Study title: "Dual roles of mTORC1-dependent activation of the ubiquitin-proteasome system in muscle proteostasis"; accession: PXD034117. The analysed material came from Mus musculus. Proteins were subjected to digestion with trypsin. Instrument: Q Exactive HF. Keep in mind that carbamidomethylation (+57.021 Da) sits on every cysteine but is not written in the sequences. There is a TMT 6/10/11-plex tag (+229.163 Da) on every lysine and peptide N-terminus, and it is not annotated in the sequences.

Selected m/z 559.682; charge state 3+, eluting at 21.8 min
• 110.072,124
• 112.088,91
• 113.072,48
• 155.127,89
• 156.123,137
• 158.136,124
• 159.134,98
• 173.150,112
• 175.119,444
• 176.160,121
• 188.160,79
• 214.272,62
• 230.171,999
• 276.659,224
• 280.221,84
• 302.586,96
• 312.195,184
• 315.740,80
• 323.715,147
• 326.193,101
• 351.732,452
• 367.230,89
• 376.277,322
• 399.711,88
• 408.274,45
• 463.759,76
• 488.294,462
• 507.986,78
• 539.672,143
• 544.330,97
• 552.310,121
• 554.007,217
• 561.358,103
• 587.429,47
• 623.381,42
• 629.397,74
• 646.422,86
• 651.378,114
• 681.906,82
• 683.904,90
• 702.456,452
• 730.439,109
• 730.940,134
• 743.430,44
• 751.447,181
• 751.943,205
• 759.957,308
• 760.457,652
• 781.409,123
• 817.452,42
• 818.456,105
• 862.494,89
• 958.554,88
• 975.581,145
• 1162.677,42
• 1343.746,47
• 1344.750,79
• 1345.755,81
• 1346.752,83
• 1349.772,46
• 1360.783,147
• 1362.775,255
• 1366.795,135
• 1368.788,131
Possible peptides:
* KDISENKR | 0.99
Modified residues: only the fixed ones; Chemical formula: C64[13C]12H132N17[15N]3O21; Bonds covered: 5 of 7; Protein: Heat shock cognate 71 kDa protein (Hspa8, P63017); Position in protein: 251-258; Order not shown by the fragments: S4-E5, N6-K7
Fragment annotation:
• 110.072,124 n/a
• 112.088,91 immonium R-17
• 113.072,48 n/a
• 155.127,89 n/a
• 156.123,137 n/a
• 158.136,124 n/a
• 159.134,98 n/a
• 173.150,112 n/a
• 175.119,444 y1
• 176.160,121 n/a
• 188.160,79 n/a
• 214.272,62 n/a
• 230.171,999 tag ion
• 276.659,224 n/a
• 280.221,84 n/a
• 302.586,96 n/a
• 312.195,184 n/a
• 315.740,80 n/a
• 323.715,147 y3^2+
• 326.193,101 n/a
• 351.732,452 b2^2+
• 367.230,89 n/a
• 376.277,322 n/a
• 399.711,88 n/a
• 408.274,45 b3^2+
• 463.759,76 n/a
• 488.294,462 y6^2+
• 507.986,78 n/a
• 539.672,143 n/a
• 544.330,97 n/a
• 552.310,121 n/a
• 554.007,217 precursor-17^3+
• 561.358,103 n/a
• 587.429,47 b1
• 623.381,42 n/a
• 629.397,74 y3-17
• 646.422,86 y3
• 651.378,114 n/a
• 681.906,82 n/a
• 683.904,90 n/a
• 702.456,452 b2
• 730.439,109 n/a
• 730.940,134 n/a
• 743.430,44 n/a
• 751.447,181 n/a
• 751.943,205 n/a
• 759.957,308 n/a
• 760.457,652 n/a
• 781.409,123 n/a
• 817.452,42 n/a
• 818.456,105 n/a
• 862.494,89 y5
• 958.554,88 y6-17
• 975.581,145 y6
• 1162.677,42 n/a
• 1343.746,47 n/a
• 1344.750,79 n/a
• 1345.755,81 n/a
• 1346.752,83 n/a
• 1349.772,46 n/a
• 1360.783,147 n/a
• 1362.775,255 n/a
• 1366.795,135 n/a
• 1368.788,131 n/a